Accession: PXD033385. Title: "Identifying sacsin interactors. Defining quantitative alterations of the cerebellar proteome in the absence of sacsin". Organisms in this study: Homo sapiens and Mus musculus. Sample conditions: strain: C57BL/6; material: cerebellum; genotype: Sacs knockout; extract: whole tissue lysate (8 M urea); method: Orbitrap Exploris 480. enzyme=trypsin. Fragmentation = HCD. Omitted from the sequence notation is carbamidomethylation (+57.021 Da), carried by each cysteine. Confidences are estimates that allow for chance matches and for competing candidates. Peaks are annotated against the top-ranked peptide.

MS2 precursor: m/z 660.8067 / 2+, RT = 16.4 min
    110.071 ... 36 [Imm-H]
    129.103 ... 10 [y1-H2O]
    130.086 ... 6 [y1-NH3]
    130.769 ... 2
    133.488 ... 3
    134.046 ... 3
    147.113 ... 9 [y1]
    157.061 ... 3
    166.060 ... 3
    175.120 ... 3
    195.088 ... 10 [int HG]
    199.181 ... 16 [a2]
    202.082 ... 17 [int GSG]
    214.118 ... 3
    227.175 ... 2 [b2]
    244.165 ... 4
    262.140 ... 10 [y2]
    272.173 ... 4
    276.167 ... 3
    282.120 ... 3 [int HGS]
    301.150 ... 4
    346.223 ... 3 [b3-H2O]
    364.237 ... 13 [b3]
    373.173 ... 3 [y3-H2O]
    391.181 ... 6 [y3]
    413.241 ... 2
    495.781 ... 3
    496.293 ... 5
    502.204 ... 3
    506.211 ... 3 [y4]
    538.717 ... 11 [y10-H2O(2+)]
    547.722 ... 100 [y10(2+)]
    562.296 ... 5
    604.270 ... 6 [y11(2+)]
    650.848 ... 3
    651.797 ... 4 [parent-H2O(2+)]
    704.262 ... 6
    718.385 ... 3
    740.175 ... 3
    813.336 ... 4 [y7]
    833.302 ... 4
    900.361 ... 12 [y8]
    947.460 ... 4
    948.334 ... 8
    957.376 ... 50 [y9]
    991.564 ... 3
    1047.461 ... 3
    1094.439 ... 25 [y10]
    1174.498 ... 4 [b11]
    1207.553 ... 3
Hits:
1. IIHGSGYSDEDK, secure
PTMs: none
Precursor error: -0.4 ppm
Intensity explained: 80%
Bond coverage: 9 of 11
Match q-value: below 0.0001